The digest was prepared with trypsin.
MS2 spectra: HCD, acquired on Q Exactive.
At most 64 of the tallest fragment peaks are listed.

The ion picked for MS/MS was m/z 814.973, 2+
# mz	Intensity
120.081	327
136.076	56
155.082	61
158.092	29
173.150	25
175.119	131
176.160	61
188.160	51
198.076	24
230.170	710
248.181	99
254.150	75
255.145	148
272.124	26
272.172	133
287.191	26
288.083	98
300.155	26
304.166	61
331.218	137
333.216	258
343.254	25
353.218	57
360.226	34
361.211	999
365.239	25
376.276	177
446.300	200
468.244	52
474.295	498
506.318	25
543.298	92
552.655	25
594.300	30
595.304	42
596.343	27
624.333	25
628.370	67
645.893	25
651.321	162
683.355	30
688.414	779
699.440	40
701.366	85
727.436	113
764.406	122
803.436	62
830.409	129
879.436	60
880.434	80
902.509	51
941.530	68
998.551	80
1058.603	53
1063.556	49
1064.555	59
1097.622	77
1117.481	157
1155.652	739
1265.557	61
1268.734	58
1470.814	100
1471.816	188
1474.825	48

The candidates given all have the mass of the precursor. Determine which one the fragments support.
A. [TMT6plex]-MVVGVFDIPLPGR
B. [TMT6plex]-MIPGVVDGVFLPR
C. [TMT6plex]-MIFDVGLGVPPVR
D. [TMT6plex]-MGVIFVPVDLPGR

Candidate B. Count the b and y ions that match: 3 for A, 15 for B, 5 for C and 3 for D.

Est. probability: 99%
Ions assigned:
120.081,F immonium
155.082,internal PG
158.092,y1-NH3+
175.119,y1+
230.170,whole tag
254.150,internal PGV
255.145,y2-NH3+
272.124,internal VDG
272.172,y2+
304.166,internal GVF
333.216,a1+
353.218,internal PGVV
360.226,internal VFL
361.211,b1+
446.300,a2+
468.244,internal PGVVD
474.295,b2+
628.370,b4+
688.414,y6+
699.440,a5+
727.436,b5+
803.436,y7+
902.509,y8+
941.530,b7+
998.551,b8+
1058.603,y10+
1097.622,b9+
1155.652,y11+
1268.734,y12+